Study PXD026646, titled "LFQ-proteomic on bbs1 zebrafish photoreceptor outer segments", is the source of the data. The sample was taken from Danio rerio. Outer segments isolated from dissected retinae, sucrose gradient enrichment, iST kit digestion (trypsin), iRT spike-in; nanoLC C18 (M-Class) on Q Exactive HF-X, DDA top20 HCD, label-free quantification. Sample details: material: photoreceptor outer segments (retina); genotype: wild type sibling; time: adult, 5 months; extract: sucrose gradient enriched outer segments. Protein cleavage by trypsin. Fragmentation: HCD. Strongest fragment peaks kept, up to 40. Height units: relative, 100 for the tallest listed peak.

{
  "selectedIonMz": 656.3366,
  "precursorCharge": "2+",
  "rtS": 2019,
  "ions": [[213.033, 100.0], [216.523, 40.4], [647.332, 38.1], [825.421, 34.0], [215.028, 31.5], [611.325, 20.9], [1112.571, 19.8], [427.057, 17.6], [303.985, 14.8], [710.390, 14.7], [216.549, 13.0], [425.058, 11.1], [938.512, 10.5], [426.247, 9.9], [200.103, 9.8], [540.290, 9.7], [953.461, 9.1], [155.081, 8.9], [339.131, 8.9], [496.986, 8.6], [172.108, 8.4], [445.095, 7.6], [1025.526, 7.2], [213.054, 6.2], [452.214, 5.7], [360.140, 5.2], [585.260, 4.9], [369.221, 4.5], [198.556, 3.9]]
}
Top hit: QASSLDVANGPPR (0.99)
Modified residues: none | Molecular formula: C54H90N18O20 | Mass error: +0.6 ppm | Explained intensity: 39% | Bonds covered: 9 of 12 | Source protein: Chromosomal protein D1 (si:ch211-288g17.3, A3KPI6) | Position in protein: 142-154
Fragment matches:
* 647.332 = precursor-H2O++
* 825.421 = y8
* 611.325 = y6
* 1112.571 = y11
* 710.390 = y7
* 938.512 = y9
* 426.247 = y4
* 200.103 = b2
* 540.290 = y5
* 172.108 = a2
* 1025.526 = y10
* 369.221 = y3